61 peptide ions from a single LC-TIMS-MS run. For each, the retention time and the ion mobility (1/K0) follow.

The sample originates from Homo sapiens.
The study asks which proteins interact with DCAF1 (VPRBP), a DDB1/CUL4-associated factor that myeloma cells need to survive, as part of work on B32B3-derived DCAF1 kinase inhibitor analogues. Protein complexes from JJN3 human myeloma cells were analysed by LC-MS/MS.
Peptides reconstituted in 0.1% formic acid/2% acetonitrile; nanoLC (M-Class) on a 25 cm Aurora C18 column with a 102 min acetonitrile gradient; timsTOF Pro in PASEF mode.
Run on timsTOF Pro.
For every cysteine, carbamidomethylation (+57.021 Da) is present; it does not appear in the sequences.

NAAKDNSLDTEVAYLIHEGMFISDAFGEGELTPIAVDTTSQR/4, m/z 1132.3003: 118.2 min, 1/K0 1.162
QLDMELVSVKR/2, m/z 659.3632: 63.8 min, 1/K0 0.939
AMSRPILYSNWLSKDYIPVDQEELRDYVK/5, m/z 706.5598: 98.3 min, 1/K0 0.939
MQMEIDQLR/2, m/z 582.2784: 67.3 min, 1/K0 0.878
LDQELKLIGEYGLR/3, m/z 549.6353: 88.0 min, 1/K0 0.827
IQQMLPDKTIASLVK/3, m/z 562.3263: 83.2 min, 1/K0 0.841
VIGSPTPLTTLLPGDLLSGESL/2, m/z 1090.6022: 117.5 min, 1/K0 1.233
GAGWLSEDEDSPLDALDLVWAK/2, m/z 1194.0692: 115.0 min, 1/K0 1.254
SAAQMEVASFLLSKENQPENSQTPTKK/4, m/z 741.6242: 79.1 min, 1/K0 0.928
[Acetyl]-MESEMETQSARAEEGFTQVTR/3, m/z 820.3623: 91.1 min, 1/K0 1.036
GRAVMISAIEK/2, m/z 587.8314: 46.1 min, 1/K0 0.878
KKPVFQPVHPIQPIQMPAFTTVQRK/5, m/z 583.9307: 77.4 min, 1/K0 0.894
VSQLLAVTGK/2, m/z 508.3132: 54.5 min, 1/K0 0.810
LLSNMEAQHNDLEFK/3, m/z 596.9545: 66.0 min, 1/K0 0.857
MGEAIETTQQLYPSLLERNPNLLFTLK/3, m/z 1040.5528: 106.7 min, 1/K0 1.106
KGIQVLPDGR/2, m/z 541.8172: 43.5 min, 1/K0 0.843
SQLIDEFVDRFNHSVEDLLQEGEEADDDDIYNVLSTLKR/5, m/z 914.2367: 118.7 min, 1/K0 0.985
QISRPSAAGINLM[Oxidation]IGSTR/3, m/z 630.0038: 66.6 min, 1/K0 0.828
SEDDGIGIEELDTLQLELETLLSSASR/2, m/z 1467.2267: 119.0 min, 1/K0 1.422
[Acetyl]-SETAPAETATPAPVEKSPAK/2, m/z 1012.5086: 50.8 min, 1/K0 1.173
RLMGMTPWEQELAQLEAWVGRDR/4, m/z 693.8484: 111.2 min, 1/K0 0.909
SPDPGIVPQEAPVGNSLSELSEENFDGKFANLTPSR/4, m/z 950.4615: 100.9 min, 1/K0 1.064
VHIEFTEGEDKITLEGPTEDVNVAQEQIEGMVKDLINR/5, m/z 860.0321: 111.5 min, 1/K0 1.037
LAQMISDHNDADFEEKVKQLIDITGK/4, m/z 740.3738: 98.8 min, 1/K0 0.924
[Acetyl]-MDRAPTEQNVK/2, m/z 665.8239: 43.1 min, 1/K0 0.938
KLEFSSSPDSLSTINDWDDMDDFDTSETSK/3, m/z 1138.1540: 99.7 min, 1/K0 1.081
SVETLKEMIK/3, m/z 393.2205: 56.7 min, 1/K0 0.760
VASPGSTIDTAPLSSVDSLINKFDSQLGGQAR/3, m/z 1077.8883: 110.6 min, 1/K0 1.069
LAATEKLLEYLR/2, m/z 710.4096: 89.2 min, 1/K0 1.033
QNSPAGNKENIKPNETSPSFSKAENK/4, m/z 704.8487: 38.5 min, 1/K0 0.925
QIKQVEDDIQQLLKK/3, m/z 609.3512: 82.8 min, 1/K0 0.869
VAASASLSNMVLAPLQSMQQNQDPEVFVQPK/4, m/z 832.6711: 108.8 min, 1/K0 1.032
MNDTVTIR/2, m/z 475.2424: 41.8 min, 1/K0 0.790
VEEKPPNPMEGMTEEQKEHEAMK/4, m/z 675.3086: 53.7 min, 1/K0 0.919
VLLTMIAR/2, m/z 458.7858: 71.9 min, 1/K0 0.798
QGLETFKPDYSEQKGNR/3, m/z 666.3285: 47.0 min, 1/K0 0.867
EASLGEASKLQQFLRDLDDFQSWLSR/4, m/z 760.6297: 114.4 min, 1/K0 0.944
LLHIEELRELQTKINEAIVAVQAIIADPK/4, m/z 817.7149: 118.5 min, 1/K0 0.907
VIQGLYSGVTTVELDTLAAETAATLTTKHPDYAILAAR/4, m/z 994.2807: 112.2 min, 1/K0 1.109
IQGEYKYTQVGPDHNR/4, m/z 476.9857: 39.9 min, 1/K0 0.777
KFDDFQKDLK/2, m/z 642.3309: 46.6 min, 1/K0 0.944
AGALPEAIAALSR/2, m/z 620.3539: 87.1 min, 1/K0 0.903
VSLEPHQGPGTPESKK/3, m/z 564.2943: 33.6 min, 1/K0 0.780
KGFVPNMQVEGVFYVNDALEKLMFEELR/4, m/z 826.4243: 114.5 min, 1/K0 1.009
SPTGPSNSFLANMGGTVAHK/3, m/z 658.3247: 70.3 min, 1/K0 0.907
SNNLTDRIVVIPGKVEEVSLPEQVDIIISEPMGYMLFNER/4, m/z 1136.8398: 114.2 min, 1/K0 0.998
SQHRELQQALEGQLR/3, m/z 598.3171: 52.7 min, 1/K0 0.801
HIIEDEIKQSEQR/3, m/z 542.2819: 45.3 min, 1/K0 0.827
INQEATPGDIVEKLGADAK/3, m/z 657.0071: 78.4 min, 1/K0 0.895
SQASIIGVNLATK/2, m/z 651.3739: 70.2 min, 1/K0 0.919
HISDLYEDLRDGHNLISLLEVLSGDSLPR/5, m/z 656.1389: 115.0 min, 1/K0 0.934
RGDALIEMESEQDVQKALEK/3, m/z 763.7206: 79.1 min, 1/K0 1.000
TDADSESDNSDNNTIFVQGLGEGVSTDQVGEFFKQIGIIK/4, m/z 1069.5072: 113.9 min, 1/K0 1.168
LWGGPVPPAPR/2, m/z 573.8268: 67.2 min, 1/K0 0.841
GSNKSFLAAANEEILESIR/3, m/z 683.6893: 96.4 min, 1/K0 0.865
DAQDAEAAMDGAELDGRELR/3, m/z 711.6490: 72.8 min, 1/K0 0.951
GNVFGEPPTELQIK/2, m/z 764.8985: 82.9 min, 1/K0 0.998
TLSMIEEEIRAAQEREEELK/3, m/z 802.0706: 92.4 min, 1/K0 1.023
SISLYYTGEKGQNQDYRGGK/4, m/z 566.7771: 49.7 min, 1/K0 0.840
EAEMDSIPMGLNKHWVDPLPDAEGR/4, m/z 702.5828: 93.3 min, 1/K0 0.917
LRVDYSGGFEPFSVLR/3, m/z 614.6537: 95.6 min, 1/K0 0.830